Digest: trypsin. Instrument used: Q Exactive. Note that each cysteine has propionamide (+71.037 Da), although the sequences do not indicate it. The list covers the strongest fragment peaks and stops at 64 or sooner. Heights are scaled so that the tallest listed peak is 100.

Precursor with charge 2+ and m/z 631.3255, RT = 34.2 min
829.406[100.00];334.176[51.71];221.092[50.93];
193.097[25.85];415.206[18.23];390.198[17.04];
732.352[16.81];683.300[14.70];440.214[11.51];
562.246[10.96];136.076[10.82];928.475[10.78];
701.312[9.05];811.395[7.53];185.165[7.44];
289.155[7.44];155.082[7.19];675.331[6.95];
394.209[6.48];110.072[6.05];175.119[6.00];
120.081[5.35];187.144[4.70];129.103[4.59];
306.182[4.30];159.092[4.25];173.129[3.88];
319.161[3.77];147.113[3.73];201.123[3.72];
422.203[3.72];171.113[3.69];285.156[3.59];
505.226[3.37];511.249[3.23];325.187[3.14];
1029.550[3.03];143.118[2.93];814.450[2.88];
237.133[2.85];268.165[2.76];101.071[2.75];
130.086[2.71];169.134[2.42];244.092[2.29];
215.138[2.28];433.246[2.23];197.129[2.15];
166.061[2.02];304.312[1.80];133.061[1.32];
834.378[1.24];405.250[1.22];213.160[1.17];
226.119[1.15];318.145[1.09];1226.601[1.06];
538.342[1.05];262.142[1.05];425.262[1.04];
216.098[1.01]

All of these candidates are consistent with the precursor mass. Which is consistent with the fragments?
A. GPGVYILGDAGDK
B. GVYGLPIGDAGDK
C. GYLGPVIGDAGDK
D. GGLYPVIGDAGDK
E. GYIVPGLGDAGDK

E, which is GYIVPGLGDAGDK.

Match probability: 0.99
Interpreted peaks: 129.10 -> y1-H2O, 130.09 -> y1-NH3, 136.08 -> imm(Y), 143.12 -> internal-GL-CO, 147.11 -> y1, 155.08 -> internal-PG, 169.13 -> internal-VP-CO, 171.11 -> internal-GL, 185.17 -> internal-IV-CO, 193.10 -> a2, 197.13 -> internal-VP, 213.16 -> internal-IV, 221.09 -> b2, 244.09 -> internal-GDA, 262.14 -> y2, 268.17 -> internal-PGL, 306.18 -> a3, 319.16 -> y3, 325.19 -> internal-PGLG, 334.18 -> b3, 390.20 -> y4, 405.25 -> a4, 415.21 -> y9++, 433.25 -> b4, 440.21 -> internal-PGLGD, 505.23 -> y5, 511.25 -> internal-PGLGDA, 562.25 -> y6, 675.33 -> y7, 732.35 -> y8, 811.40 -> y9-H2O, 829.41 -> y9, 928.48 -> y10